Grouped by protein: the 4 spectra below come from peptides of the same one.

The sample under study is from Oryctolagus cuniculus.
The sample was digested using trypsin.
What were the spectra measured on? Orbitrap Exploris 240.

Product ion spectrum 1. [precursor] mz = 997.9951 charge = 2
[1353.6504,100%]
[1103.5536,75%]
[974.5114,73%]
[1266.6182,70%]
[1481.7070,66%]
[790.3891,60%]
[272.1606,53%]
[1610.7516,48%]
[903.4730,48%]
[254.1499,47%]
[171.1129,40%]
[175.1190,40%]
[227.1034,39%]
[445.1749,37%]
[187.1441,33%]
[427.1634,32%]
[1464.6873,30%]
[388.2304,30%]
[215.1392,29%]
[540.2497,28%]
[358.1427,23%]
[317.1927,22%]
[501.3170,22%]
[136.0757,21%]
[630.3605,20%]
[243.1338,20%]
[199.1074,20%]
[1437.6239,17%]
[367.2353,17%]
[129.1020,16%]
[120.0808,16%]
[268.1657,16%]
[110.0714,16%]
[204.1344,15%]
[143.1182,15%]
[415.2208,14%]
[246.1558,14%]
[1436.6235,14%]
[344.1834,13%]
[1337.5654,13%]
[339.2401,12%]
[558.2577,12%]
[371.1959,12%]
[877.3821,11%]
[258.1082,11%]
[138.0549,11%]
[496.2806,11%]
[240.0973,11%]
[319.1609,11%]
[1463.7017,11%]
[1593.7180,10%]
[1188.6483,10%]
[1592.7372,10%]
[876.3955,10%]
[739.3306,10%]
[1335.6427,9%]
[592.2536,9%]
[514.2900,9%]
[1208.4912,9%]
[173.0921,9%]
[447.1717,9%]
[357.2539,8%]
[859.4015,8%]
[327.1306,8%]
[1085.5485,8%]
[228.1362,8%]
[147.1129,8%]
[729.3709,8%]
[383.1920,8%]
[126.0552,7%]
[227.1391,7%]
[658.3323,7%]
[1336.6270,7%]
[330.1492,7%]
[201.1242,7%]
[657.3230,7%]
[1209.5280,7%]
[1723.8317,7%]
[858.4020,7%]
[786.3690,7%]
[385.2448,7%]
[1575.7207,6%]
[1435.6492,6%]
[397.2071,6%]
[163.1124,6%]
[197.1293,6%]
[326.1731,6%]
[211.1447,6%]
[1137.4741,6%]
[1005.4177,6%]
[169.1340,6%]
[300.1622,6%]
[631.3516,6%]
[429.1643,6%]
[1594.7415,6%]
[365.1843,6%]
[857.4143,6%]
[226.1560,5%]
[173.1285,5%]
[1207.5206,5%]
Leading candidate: VATLEQSYEALC[Carbamidomethyl]ELAAAR
Confidence: 99%
Fragment annotation: 136.0757 imm Y | 143.1182 a2 | 171.1129 b2 | 173.0921 int AT | 175.1190 y1 | 187.1441 int TL-CO | 197.1293 int TL-H2O | 215.1392 int TL | 240.0973 int EQ-H2O | 243.1338 int LE | 246.1558 y2 | 254.1499 b3-H2O | 258.1082 int EQ | 272.1606 b3 | 317.1927 y3 | 326.1731 int TLE-H2O | 344.1834 int TLE | 367.2353 b4-H2O | 371.1959 int LEQ | 385.2448 b4 | 388.2304 y4 | 415.2208 int ATLE | 496.2806 b5-H2O | 501.3170 y5 | 514.2900 b5 | 630.3605 y6 | 790.3891 y7 | 903.4730 y8 | 974.5114 y9 | 1085.5485 y10-H2O | 1103.5536 y10 | 1266.6182 y11 | 1335.6427 y12-H2O | 1336.6270 y12-NH3 | 1353.6504 y12 | 1463.7017 y13-H2O | 1464.6873 y13-NH3 | 1481.7070 y13 | 1592.7372 y14-H2O | 1593.7180 y14-NH3 | 1610.7516 y14 | 1723.8317 y15

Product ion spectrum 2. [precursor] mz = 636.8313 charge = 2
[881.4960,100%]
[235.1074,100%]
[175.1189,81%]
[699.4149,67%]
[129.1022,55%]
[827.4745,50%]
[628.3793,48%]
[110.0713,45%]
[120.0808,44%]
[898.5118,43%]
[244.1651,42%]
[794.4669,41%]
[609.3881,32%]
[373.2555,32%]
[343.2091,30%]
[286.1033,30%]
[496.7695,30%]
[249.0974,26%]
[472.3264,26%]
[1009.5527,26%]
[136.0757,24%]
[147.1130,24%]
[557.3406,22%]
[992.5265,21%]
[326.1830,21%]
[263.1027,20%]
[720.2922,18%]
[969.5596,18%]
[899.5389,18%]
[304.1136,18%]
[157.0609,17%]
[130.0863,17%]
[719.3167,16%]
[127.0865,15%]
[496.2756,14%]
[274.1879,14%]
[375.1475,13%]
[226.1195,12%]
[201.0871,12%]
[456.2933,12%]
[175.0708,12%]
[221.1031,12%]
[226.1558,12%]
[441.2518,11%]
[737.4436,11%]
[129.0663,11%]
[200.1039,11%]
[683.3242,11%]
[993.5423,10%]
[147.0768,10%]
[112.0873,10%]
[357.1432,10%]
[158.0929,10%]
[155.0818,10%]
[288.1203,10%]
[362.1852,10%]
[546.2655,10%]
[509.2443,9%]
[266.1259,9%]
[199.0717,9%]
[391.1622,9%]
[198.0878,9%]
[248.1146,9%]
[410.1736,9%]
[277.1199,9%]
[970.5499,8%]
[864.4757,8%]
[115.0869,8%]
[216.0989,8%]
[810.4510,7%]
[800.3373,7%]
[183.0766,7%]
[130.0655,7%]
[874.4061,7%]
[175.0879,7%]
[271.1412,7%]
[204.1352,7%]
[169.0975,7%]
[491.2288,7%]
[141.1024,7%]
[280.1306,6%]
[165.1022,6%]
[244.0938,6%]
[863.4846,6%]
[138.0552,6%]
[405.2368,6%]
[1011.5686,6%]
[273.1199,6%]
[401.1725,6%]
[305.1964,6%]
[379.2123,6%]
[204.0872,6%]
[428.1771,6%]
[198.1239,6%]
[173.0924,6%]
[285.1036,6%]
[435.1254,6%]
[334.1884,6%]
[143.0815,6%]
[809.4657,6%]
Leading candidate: SSEAAQAATLPAR
Confidence: 99%
Fragment annotation: 112.0873 imm R-NH3 | 147.0768 a2 | 157.0609 b2-H2O | 158.0929 y1-NH3 | 175.0708 b2 | 175.1189 y1 | 271.1412 int AAQ | 286.1033 b3-H2O | 288.1203 int SEA | 304.1136 b3 | 326.1830 y3-NH3 | 343.2091 y3 | 357.1432 b4-H2O | 375.1475 b4 | 405.2368 y8-H2O++ | 428.1771 b5-H2O | 456.2933 y4 | 557.3406 y5 | 628.3793 y6 | 699.4149 y7 | 800.3373 b9-NH3 | 809.4657 y8-H2O | 810.4510 y8-NH3 | 827.4745 y8 | 898.5118 y9

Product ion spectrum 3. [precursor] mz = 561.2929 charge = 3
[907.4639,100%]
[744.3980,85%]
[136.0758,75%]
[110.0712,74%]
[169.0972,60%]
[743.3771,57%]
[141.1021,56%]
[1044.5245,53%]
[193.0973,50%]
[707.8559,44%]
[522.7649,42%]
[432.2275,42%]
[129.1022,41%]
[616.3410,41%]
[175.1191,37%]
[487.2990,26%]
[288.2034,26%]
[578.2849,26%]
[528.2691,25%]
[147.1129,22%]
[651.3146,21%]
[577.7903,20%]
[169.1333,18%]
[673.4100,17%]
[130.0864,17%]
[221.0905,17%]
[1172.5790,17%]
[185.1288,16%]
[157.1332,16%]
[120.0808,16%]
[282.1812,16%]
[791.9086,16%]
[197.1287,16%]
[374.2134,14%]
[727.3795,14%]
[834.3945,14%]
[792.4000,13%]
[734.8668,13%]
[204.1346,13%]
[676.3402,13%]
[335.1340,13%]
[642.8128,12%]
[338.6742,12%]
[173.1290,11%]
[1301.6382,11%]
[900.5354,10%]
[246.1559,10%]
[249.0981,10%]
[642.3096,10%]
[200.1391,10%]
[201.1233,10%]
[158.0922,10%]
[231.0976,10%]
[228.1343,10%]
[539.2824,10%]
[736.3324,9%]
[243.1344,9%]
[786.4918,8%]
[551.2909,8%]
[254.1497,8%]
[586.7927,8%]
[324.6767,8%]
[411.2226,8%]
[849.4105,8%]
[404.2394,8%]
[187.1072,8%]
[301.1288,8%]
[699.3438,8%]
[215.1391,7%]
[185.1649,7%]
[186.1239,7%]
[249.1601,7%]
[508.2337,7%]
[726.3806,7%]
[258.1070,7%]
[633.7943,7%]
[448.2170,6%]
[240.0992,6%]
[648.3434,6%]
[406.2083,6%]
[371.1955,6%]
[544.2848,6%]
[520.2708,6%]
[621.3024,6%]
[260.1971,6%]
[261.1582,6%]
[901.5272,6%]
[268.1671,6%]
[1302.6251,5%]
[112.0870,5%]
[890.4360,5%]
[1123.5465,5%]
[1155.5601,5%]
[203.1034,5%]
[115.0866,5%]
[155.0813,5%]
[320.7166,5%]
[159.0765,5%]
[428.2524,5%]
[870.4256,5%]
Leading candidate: VPALEQHYQELQAR
Confidence: 99%
Fragment annotation: 110.0712 imm H | 112.0870 imm R-NH3 | 136.0758 imm Y | 141.1021 int PA-CO | 157.1332 int AL-CO | 158.0922 y1-NH3 | 169.0972 int PA | 169.1333 a2 | 175.1191 y1 | 185.1288 int AL | 197.1287 b2 | 215.1391 int LE-CO | 240.0992 int EQ-H2O | 243.1344 int LE | 246.1559 y2 | 258.1070 int EQ | 268.1671 b3 | 282.1812 int PAL | 301.1288 int HY | 371.1955 int LEQ | 374.2134 y3 | 411.2226 int PALE | 487.2990 y4 | 522.7649 y8++ | 528.2691 y13+++ | 539.2824 int PALEQ | 577.7903 y9-H2O++ | 578.2849 y9-NH3++ | 586.7927 y9++ | 616.3410 y5 | 642.3096 y10-H2O++ | 642.8128 y10-H2O++ isotope | 651.3146 y10++ | 676.3402 int PALEQH | 699.3438 y11-NH3++ | 707.8559 y11++ | 727.3795 y6-NH3 | 734.8668 y12-NH3++ | 743.3771 y12++ | 744.3980 y6 | 791.9086 y13++ | 890.4360 y7-NH3 | 907.4639 y7 | 1044.5245 y8 | 1155.5601 y9-NH3 | 1172.5790 y9 | 1301.6382 y10
Probable co-eluting peptide: GYNLLKPMGK, 2+, precursor 560.81. Ions: 147.1129 y1 | 204.1346 y2 | 221.0905 b2 | 335.1340 b3 | 432.2275 y4 | 448.2170 b4 | 673.4100 y6 | 786.4918 y7 | 900.5354 y8

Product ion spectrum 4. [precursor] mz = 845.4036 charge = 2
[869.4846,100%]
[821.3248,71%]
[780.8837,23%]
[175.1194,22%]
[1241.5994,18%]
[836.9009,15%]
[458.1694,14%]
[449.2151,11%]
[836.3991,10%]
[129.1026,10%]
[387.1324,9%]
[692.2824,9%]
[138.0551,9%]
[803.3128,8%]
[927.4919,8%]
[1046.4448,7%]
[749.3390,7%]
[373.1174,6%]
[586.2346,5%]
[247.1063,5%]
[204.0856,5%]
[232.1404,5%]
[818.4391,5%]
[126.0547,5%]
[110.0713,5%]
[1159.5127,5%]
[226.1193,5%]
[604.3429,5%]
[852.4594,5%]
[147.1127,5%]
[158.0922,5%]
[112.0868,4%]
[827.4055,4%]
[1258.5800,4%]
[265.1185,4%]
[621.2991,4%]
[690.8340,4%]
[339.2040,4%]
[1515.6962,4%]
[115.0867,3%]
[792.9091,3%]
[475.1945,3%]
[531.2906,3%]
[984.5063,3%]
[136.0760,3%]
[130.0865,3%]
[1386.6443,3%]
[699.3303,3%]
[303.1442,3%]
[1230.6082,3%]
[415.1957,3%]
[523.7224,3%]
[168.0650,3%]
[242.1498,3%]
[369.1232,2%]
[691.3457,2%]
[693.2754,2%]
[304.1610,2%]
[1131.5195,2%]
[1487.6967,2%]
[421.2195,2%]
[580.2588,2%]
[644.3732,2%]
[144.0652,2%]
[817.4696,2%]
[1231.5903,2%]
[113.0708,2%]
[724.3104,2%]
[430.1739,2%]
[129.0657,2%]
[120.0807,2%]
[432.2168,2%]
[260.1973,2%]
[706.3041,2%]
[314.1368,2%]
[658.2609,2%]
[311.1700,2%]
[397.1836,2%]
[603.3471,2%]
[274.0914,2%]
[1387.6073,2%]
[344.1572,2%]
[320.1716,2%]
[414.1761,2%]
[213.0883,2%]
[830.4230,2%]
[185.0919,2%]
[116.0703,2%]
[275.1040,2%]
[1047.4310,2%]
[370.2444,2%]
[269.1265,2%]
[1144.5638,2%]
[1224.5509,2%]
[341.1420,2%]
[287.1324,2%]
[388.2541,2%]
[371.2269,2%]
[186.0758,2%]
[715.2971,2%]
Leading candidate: EYRPC[Carbamidomethyl]DPQLVQER
Confidence: 99%
Fragment annotation: 112.0868 imm R-NH3 | 136.0760 imm Y | 158.0922 y1-NH3 | 175.1194 y1 | 185.0919 int DP-CO | 213.0883 int DP | 226.1193 int PQ | 242.1498 int QL | 265.1185 a2 | 275.1040 b2-H2O | 287.1324 y2-NH3 | 304.1610 y2 | 320.1716 int YR | 339.2040 int PQL | 373.1174 int PC[Carbamidomethyl]D | 415.1957 y3-NH3 | 421.2195 a3 | 432.2168 y3 | 449.2151 b3 | 523.7224 b8++ | 531.2906 y4 | 580.2588 b9++ | 621.2991 y10++ | 644.3732 y5 | 690.8340 y11-NH3++ | 706.3041 b5 | 749.3390 b12-H2O++ | 780.8837 y12++ | 803.3128 b6-H2O | 821.3248 b6 | 836.3991 precursor-H2O++ | 836.9009 precursor-NH3++ | 852.4594 y7-NH3 | 869.4846 y7 | 984.5063 y8 | 1046.4448 b8 | 1131.5195 a9 | 1144.5638 y9 | 1159.5127 b9 | 1224.5509 y10-NH3 | 1241.5994 y10 | 1258.5800 b10 | 1386.6443 b11 | 1487.6967 a12 | 1515.6962 b12

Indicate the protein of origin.
Spectrin beta chain (SPTBN2, G1T7I5).